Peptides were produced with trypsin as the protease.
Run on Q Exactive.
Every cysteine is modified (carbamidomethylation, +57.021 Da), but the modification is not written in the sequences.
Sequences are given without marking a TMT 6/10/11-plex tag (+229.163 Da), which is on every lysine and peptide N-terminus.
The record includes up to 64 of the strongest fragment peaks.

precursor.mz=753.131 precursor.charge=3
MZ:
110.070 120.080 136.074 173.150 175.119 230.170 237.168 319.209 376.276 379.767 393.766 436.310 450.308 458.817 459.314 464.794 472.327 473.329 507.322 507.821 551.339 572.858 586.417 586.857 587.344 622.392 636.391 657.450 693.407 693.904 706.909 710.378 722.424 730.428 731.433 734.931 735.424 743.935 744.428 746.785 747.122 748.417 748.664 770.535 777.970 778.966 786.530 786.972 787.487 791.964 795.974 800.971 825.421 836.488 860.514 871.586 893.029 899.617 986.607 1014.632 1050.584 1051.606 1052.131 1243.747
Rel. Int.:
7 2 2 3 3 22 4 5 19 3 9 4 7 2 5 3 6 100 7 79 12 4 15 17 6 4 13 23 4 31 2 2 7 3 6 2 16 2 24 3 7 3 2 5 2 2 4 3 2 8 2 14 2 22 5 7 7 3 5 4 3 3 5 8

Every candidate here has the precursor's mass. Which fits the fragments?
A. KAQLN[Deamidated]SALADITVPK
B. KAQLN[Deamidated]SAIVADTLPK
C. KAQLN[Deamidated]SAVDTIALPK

The answer is C. Matched b and y ions by option: 13 for A, 15 for B and 23 for C.

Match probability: 0.99
Interpreted peaks:
- tag ion, 230.17
- y2^2, 237.17
- y1, 376.28
- b3^2, 393.77
- b4^2, 450.31
- y2, 473.33
- b5^2, 507.82
- b6^2, 551.34
- y3, 586.42
- b7^2, 586.86
- b8^2, 636.39
- y4, 657.45
- b9^2, 693.90
- b10-18^2, 735.42
- b10^2, 744.43
- precursor-18^3, 747.12
- y5, 770.54
- b3, 786.53
- b11-18^2, 791.96
- b11^2, 800.97
- b12^2, 836.49
- y6, 871.59
- b13^2, 893.03
- b4, 899.62
- y7, 986.61
- b5, 1014.63
- y10, 1243.75